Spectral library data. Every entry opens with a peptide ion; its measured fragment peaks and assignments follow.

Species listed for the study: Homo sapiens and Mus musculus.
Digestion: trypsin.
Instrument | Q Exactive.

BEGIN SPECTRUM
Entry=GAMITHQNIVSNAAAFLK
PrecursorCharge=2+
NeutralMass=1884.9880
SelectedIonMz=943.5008
Product m/z	Relative	label
130.086	0.157	y1-NH3
147.112	0.412	y1
175.119	0.482
185.164	0.090	int(IV-CO)
195.112	0.216
212.102	0.087
213.160	0.153	int(IV)
214.118	0.091
215.085	0.150
215.139	0.087	int(IT)
239.113	0.153	int(TH)
242.186	0.087	y2-H2O
243.108	0.096	int(QN)
260.106	0.420	b3
260.196	0.499	y2
310.175	0.088
342.177	0.095
373.189	0.132	b4
405.249	0.150
407.266	0.423	y3
417.244	0.092
444.258	0.130
474.237	0.138	b5
478.227	0.108
478.302	0.301	y4
485.310	0.127
492.786	0.309
502.305	0.112
546.290	0.100
549.341	0.140	y5
556.304	0.083
575.279	0.093
583.301	0.176	a6
593.285	0.162	b6-H2O
594.297	0.114
599.359	0.155
611.295	0.253	b6
624.810	0.092	b12-H2O 2+
628.326	0.108
646.381	0.372
660.826	0.088	b13-NH3 2+
669.333	0.493	b13 2+
682.340	0.088
694.904	0.691
704.853	0.205	b14 2+
706.885	0.479	y13 2+
734.417	0.097	y7
739.375	0.237
740.383	0.243
743.432	0.891
756.400	0.167
757.407	0.352	y14 2+
790.451	0.106
791.958	1.000
813.948	0.126	y15 2+
814.457	0.146	y15 2+ isotope
821.452	0.386	y8
822.471	0.099
823.356	0.080
840.498	0.320
840.985	0.289
841.372	0.093
853.396	0.227	b8
858.398	0.103
878.477	0.146
887.516	0.099
889.010	0.371
900.484	0.254
920.521	0.332	y9
921.506	0.169
921.973	0.081
926.477	0.095
933.989	0.548
934.488	0.747	p-H2O 2+
938.487	0.099	a9
939.515	0.087
966.482	0.332	b9
984.563	0.439
1033.601	0.144	y10
1065.551	0.316	b10
1101.596	0.087
1147.646	0.455	y11
1153.578	0.093
1194.693	0.187
1258.684	0.139	y12-NH3
1266.646	0.088
1275.703	0.432	y12
1291.751	0.249
1337.677	0.111
1339.708	0.083
1388.799	0.225
1408.709	0.142	b14
1412.765	0.306	y13
1468.761	0.094
1479.734	0.236	b15
1485.853	0.161
1513.808	0.303	y14
1582.920	0.115
1626.803	0.133	b16
1710.870	0.121
END SPECTRUM
Chance of being right: 0.99

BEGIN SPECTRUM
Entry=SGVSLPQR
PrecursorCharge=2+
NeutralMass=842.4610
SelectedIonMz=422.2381
Product m/z	Relative	label
60.045	0.072	a1
68.385	0.028
70.066	0.148	imm P
72.081	1.000	imm V
74.061	0.022
84.045	0.043	imm Q-NH3
84.081	0.137
86.097	0.485	imm L/I
87.056	0.017
98.046	0.012
101.071	0.020	imm Q
102.055	0.030
104.053	0.014
110.072	0.162
112.087	0.015	imm R-NH3
117.066	0.030	a2
120.081	0.146
129.102	0.247	int(GV-CO)
130.050	0.013
130.086	0.062
136.076	0.052
141.066	0.013
141.103	0.012
143.118	0.017
145.061	0.086	b2
147.113	0.087
157.097	0.017	int(GV)
157.134	0.031
158.092	0.016	y1-NH3
159.113	0.018	int(VS-CO)
166.061	0.044
169.097	0.016	int(VS-H2O)
173.128	0.039	int(SL-CO)
175.119	0.134	y1
178.134	0.017
185.092	0.024
185.165	0.017
187.071	0.013
187.108	0.041	int(VS)
197.129	0.046
199.107	0.046
199.181	0.027
200.619	0.021
201.124	0.029	int(SL)
213.123	0.014
215.139	0.018
218.149	0.018
219.149	0.123
223.155	0.102
225.123	0.043
226.119	0.044	b3-H2O
226.155	0.022
232.140	0.012
234.124	0.033
240.135	0.021
243.144	0.012
244.129	0.081	b3
244.165	0.040
247.144	0.138
249.162	0.040
251.150	0.130
256.129	0.022
257.161	0.017	y4 2+
258.144	0.014
261.158	0.013
264.135	0.015
267.115	0.020
272.172	0.020
294.180	0.015
298.696	0.027
299.169	0.014
303.177	0.013	y2
312.190	0.013
313.150	0.058	b4-H2O
327.166	0.020
331.161	0.028	b4
332.192	0.021
364.234	0.018
365.205	0.107
382.219	0.013	y3-H2O
383.204	0.077	y3-NH3
389.249	0.012
398.241	0.016
400.230	0.395	y3
404.230	0.016
405.213	0.023
426.232	0.017	b5-H2O
479.262	0.032
486.302	0.020
487.306	0.029
497.319	0.170
504.275	0.017
513.315	0.099	y4
592.344	0.055
596.389	0.044
599.387	0.013
600.344	0.488	y5
603.339	0.014
658.422	0.012
699.412	0.024	y6
END SPECTRUM
Chance of being right: 0.99

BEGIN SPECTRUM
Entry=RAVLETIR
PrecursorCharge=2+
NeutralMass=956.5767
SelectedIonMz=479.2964
Product m/z	Relative	label
69.071	0.020
70.066	0.283
72.081	0.257	imm V
74.061	0.056	imm T
84.045	0.198	imm E-H2O
84.081	0.522
86.097	1.000	imm L/I
87.056	0.022
88.040	0.085
101.071	0.056
101.108	0.040
102.055	0.337	imm E
104.053	0.139
110.072	0.126
112.087	0.049	imm R-NH3
115.087	0.041
116.071	0.026
120.081	0.095
129.066	0.021
129.102	0.639
130.050	0.035
130.086	0.213
136.076	0.220
143.118	0.020
147.113	0.357
155.118	0.050
157.109	0.031	y1-H2O
158.093	0.045	y1-NH3
169.097	0.034
173.056	0.021
173.129	0.059
175.119	0.264	y1
183.113	0.023
183.150	0.020
185.092	0.030
187.145	0.020
199.180	0.034
200.139	0.029
201.124	0.052
215.139	0.093
218.150	0.122
226.119	0.020
227.067	0.020
227.102	0.027
228.135	0.025
240.134	0.071
243.132	0.059
244.165	0.057
249.159	0.043
257.161	0.036
258.144	0.081
271.178	0.024	y2-NH3
274.188	0.022
276.156	0.051
278.153	0.031
280.167	0.020
301.187	0.050
306.159	0.030
308.160	0.039
322.189	0.021
326.174	0.023
328.199	0.027
328.237	0.027
356.230	0.112
357.220	0.021	y6-NH3 2+
373.224	0.032
375.224	0.054
389.252	0.032	y3
399.272	0.027
427.266	0.088
441.255	0.029
444.247	0.048
457.285	0.030
470.255	0.041
470.784	0.175	p-NH3 2+
488.265	0.035
503.321	0.050
508.224	0.023
536.785	0.032
544.326	0.024
569.345	0.045	b5
601.354	0.026
622.809	0.051
632.360	0.053
652.363	0.022
656.343	0.020
667.338	0.039
670.390	0.041	b6
680.334	0.056
680.452	0.047
682.380	0.039
716.365	0.069
735.850	0.024
755.476	0.026
757.430	0.021
783.485	0.035	b7
801.498	0.026	y7
811.460	0.021
844.468	0.020
845.441	0.025
END SPECTRUM
Chance of being right: 0.90